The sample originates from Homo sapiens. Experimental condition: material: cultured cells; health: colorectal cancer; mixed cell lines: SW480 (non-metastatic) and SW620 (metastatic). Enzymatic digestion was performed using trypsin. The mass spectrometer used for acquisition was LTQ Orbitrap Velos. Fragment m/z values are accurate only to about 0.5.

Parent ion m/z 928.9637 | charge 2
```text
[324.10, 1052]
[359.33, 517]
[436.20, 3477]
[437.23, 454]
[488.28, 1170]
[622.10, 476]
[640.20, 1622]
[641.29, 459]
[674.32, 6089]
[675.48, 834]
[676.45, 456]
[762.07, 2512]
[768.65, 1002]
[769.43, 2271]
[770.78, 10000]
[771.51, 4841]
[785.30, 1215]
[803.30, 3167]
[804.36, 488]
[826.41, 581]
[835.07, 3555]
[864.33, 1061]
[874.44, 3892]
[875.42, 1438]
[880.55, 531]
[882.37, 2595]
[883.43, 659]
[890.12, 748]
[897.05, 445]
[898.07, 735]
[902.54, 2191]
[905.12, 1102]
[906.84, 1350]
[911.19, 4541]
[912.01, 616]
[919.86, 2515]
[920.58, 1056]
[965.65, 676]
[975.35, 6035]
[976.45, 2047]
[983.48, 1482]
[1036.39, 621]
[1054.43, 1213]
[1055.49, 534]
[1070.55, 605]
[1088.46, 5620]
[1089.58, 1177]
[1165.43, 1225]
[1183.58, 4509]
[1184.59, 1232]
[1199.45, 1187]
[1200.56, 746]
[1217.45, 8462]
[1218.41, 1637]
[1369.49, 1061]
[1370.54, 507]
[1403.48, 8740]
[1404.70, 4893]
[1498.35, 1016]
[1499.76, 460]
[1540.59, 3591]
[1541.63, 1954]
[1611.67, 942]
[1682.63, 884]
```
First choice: STKHWELTAEGEEIAR [0.99]
Modified residues: none
Molecular formula: C80H125N23O28
Calculated mass: 1855.9064 Da
Precursor error: +3.4 ppm
Matched intensity: 79%
Bonds covered: 13 of 15
Protein match: Phenylalanine--tRNA ligase alpha subunit (FARSA, Q9Y285)
Protein positions: 57-72
Taxon: Homo sapiens
Observed mass: 1855.913 Da
Order not fixed by the main ion series: S1-T2, G11-E12
Fragment matches: 359.33 y3 | 436.20 b4-H2O | 488.28 y4 | 622.10 b5-H2O | 640.20 b5 | 641.29 b5 13C | 674.32 y6 | 675.48 y6 13C | 762.07 y13-H2O++ | 769.43 b6 | 770.78 y13++ | 785.30 y7-H2O | 803.30 y7 | 804.36 y7 13C | 835.07 y14++ | 864.33 b7-H2O | 874.44 y8 | 875.42 y8 13C | 882.37 b7 | 883.43 b7 13C | 919.86 parent-H2O++ | 975.35 y9 | 976.45 y9 13C | 983.48 b8 | 1036.39 b9-H2O | 1054.43 b9 | 1055.49 b9 13C | 1070.55 y10-H2O | 1088.46 y10 | 1089.58 y10 13C | 1165.43 b10-H2O | 1183.58 b10 | 1184.59 b10 13C | 1199.45 y11-H2O | 1217.45 y11 | 1218.41 y11 13C | 1369.49 b12 | 1370.54 b12 13C | 1403.48 y12 | 1498.35 b13 | 1540.59 y13 | 1541.63 y13 13C | 1611.67 b14 | 1682.63 b15